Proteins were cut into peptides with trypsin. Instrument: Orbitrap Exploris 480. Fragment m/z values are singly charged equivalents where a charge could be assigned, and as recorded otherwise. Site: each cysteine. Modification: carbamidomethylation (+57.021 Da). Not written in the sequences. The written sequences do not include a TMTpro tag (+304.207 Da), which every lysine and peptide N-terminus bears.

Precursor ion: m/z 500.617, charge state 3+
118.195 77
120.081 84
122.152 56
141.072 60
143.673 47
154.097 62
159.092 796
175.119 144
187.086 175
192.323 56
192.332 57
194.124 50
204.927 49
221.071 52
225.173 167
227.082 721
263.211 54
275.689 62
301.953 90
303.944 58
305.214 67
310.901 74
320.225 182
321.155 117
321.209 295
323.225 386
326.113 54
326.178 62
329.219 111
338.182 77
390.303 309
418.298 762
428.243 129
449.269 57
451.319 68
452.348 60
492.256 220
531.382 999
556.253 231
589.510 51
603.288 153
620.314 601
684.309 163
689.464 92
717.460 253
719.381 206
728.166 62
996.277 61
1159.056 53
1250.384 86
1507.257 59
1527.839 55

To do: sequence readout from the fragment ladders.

With m/z 500.617 and charge 3+, the precursor has a neutral mass of 1498.829 Da.

y series | from C-terminus | start H2O + H+ (19.018):
y1 175.119: +156.101 = R
y2 338.182: +163.063 = Y
y4 556.253: +218.071 = a gap (could be A + M(+15.99), or M + S, in either order)
y5 684.309: +128.056 = Q
How far from the last y ion to MH+? 815.53 = a gap, left open

Series: b; read from: N-terminus; start: a proton (1.007):
b1 418.298: +417.291 = L/I with the terminal +304.21
b2 531.382: +113.084 = L/I
b3 717.460: +186.078 = W

Between the cleavages of b 717.460 and y 684.309, by the precursor mass: 99.07 = V

Together the steps give LLWVQ[gap 218.071]YR, with each open stretch written as its mass. Leu and Ile weigh the same, so both are written L.

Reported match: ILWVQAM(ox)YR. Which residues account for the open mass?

218.071 Da is AM(ox), whose residues add up to 218.073.
Whole peptide: calculated 1498.829 Da, measured 1498.829.

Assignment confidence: almost certain
Fragment ions:
  531.38 b2
  159.09 immonium W
  418.30 b1
  620.31 y5-CH4SO
  390.30 a1
  717.46 b3
  556.25 y4
  492.26 y4-CH4SO
  719.38 y6-CH4SO
  684.31 y5
  175.12 y1
  321.16 y2-NH3
  689.46 a3
  338.18 y2
  305.21 whole tag